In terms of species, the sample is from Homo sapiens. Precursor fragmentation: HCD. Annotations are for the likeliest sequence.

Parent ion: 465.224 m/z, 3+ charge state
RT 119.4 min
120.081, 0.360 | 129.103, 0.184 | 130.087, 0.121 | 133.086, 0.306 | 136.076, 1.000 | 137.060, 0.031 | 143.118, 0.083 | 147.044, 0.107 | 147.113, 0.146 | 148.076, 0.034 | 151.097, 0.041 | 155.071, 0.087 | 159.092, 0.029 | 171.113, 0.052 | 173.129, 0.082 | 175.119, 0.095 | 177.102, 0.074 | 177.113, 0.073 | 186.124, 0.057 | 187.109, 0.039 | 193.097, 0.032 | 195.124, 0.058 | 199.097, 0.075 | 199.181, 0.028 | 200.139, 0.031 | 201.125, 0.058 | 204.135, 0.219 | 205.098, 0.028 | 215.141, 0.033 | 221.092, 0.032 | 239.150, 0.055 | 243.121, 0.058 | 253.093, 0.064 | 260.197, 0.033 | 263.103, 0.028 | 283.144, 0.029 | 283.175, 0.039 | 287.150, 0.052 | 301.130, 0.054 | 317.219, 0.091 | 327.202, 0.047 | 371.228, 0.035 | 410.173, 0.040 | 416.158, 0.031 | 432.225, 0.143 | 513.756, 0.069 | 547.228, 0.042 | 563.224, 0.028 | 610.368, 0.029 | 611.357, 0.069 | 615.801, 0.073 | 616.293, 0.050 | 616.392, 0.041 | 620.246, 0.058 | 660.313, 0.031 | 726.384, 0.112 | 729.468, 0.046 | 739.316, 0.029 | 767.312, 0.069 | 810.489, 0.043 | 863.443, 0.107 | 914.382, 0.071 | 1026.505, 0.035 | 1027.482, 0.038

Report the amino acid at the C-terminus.
Lysine, written K.

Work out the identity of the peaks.
- y(1), 147.113
- y(2), 204.135
- y(3), 317.219
- y(5), 611.357
- y(6), 726.384
- y(7), 863.443
- y(7)^2+, 432.225
- y(8), 1026.505
- y(8)^2+, 513.756
- y(10)^2+, 615.801
- b(2), 221.092
- y(1)-H2O, 129.103
- y(1)-NH3, 130.087
- y(2)-H2O, 186.124
- y(2)-NH3, 187.109
- a(2), 193.097
- int(LG-CO), 143.118
- int(LG), 171.113
- int(GF-CO), 177.102
- int(GF), 205.098
- int(HD), 253.093
- int(DF), 263.103
- int(YH), 301.130
- int(DFF), 410.173
- int(YHD), 416.158
- int(HDFF), 547.228
- int(FYHD), 563.224
- imm. F, 120.081
- imm. Y, 136.076

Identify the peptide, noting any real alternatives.
YGFYHDFFLGK
Confidence: confident, 99%

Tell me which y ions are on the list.
y1, y2, y3, y5, y6, y7, y8 and y10.

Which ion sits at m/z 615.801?
What appears at m/z 615.801 is y(10)^2+, namely the last 10 residues (GFYHDFFLGK), charge 2+.

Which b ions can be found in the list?
b2.

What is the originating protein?
Threonine--tRNA ligase, mitochondrial (TARS2, Q9BW92), residues 159 to 169.